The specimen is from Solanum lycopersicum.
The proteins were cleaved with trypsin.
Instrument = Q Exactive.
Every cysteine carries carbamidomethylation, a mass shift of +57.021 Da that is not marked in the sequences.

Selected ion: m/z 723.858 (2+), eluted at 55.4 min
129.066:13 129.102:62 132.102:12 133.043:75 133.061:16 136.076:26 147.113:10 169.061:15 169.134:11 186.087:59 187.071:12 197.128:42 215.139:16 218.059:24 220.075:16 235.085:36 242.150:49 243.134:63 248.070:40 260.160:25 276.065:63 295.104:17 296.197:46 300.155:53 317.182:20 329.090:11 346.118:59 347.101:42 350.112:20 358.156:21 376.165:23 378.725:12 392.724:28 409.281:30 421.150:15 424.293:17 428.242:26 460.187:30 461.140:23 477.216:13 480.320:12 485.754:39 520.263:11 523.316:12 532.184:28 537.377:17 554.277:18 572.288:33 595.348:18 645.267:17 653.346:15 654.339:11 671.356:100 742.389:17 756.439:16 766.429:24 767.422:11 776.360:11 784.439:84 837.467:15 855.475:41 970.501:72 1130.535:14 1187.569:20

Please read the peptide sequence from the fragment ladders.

With a charge of 2+, the precursor at m/z 723.858 amounts to 1445.701 Da as a neutral molecule.

From a start of water plus a proton (19.018), the y ions read from the C-terminal end:
y1 132.102: +113.084 = L/I
y2 260.160: +128.058 = Q
y3 317.182: +57.022 = G
y4 477.216: +160.034 = C(+57.02)
y(n) 776.360: +299.144 = a gap that fits L/I + W (order open)
Mass difference, last y ion to MH+: 670.35 = an unread stretch

With a proton (1.007) as the starting point, the b ladder from the N-terminus reads:
b2 248.070: +247.063 = a gap that fits C(+57.02) + S (order open)
b3 376.165: +128.095 = K
b5 572.288: +196.123 = a gap that fits P + V (order open)
b6 671.356: +99.068 = V
b7 784.439: +113.083 = L/I
b8 855.475: +71.036 = A
b9 970.501: +115.026 = D
b10 1130.535: +160.034 = C(+57.02)
Last b ion to MH+ minus water: 298.16 = an unread stretch

Together the steps give [247.063]K[196.123]VLADCGQL, with each open stretch written as its mass. Each L may be isoleucine.

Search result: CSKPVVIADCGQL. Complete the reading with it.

C[Carbamidomethyl]S accounts for the 247.063 gap (calc. 247.063).
PV accounts for the 196.123 gap (calc. 196.121).
Whole peptide: calculated 1445.701 Da, measured 1445.701.

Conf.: almost certain
Annotation: 132.102: y1, 133.043: a1, 169.134: internal PV-28, 186.087: internal GQ, 187.071: internal AD, 197.128: internal PV, 218.059: internal CG, 220.075: a2, 242.150: y2-18, 243.134: y2-17, 248.070: b2, 260.160: y2, 276.065: internal DC, 296.197: internal PVV, 300.155: y3-17, 317.182: y3, 346.118: internal CGQ, 347.101: internal ADC, 358.156: b3-18, 376.165: b3, 392.724: b7^2, 409.281: internal PVVI, 424.293: internal KPVV, 428.242: b8^2, 460.187: y4-17, 477.216: y4, 480.320: internal PVVIA, 485.754: b9^2, 554.277: b5-18, 572.288: b5, 595.348: internal PVVIAD, 645.267: y6-18, 653.346: b6-18, 671.356: b6, 756.439: a7, 766.429: b7-18, 776.360: y7, 784.439: b7, 837.467: b8-18, 855.475: b8, 970.501: b9, 1130.535: b10